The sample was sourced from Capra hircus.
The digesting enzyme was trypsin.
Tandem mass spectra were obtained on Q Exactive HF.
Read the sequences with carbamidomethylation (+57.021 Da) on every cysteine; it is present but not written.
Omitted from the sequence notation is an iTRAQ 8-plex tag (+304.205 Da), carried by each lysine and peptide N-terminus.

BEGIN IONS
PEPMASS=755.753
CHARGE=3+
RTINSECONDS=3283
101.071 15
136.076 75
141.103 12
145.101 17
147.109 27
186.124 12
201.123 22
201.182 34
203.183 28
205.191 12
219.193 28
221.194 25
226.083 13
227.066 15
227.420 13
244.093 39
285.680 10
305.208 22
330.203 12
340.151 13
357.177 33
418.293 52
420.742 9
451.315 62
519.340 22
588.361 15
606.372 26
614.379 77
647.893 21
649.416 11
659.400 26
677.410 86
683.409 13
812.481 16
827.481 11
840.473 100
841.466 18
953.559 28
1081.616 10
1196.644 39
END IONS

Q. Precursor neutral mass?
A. Take the m/z, subtract 1.00728, multiply what remains by 3, and you get 2264.237 Da.

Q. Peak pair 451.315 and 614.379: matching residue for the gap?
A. The two peaks differ by 163.064; this matches tyrosine (Y), residue mass 163.063.

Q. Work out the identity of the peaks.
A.
451.315 y1+ +K
614.379 y2+ +Y
827.481 y4+ +NV
418.293 b1+ +I
519.340 b2+ +T
606.372 b3+ +S
677.410 b4+ +A
840.473 b5+ +Y
953.559 b6+ +L
1081.616 b7+ +Q
1196.644 b8+ +D
588.361 b3-H2O+
659.400 b4-H2O+
649.416 a4+
812.481 a5+
244.093 int(QD)
357.177 int(LQD)
101.071 Imm-Q
136.076 Imm-Y
305.208 tag ion

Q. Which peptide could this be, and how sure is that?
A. ITSAYLQDIENVYK (0.99)